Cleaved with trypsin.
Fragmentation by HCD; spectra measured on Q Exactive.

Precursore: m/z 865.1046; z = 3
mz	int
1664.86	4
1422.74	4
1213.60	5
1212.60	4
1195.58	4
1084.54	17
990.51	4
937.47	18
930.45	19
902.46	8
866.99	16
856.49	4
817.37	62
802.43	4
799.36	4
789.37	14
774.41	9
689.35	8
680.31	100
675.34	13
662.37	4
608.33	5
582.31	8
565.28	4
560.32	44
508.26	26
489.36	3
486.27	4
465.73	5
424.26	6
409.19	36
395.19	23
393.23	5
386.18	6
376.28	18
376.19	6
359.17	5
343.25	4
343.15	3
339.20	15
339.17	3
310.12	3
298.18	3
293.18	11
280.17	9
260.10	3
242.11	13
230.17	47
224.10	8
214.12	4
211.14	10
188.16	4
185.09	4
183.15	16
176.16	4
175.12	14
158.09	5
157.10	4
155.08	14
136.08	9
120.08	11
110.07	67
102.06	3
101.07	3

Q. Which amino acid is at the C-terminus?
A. Arginine [R].

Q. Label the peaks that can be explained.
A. y1 = 175.12, y3 = 376.19, y5 = 560.32, y6 = 675.34, y7 = 774.41, y8 = 937.47, y10 = 1212.60, y12 = 1422.74, b1 = 393.23, b2 = 508.26, b3 = 565.28, b4 = 680.31, b5 = 817.37, b5++ = 409.19, b6 = 930.45, b6++ = 465.73, y1-NH3 = 158.09, y3-NH3 = 359.17, y10-NH3 = 1195.58, b5-H2O = 799.36, a5 = 789.37, a6 = 902.46, PG internal = 155.08, SP-CO internal = 157.10, IP-CO internal = 183.15, SP internal = 185.09, IP internal = 211.14, PGS-H2O internal = 224.10, PGS internal = 242.11, SPL-H2O internal = 280.17, SPL internal = 298.18, GN[+0.9840]H internal = 310.12, PGSP internal = 339.17, PLQ internal = 339.20, PLQF internal = 486.27, imm. Q = 101.07, imm. H = 110.07, imm. F = 120.08, imm. Y = 136.08, tag ion = 230.17, y10 isotope = 1213.60

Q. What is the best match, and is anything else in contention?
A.
  [+229.1629]-YDGN[+0.9840]HIPGSPLQFYVDAINSR: 0.99

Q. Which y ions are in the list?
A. y1, y3, y5, y6, y7, y8, y10 and y12.

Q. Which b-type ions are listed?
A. b1, b2, b3, b4, b5 and b6.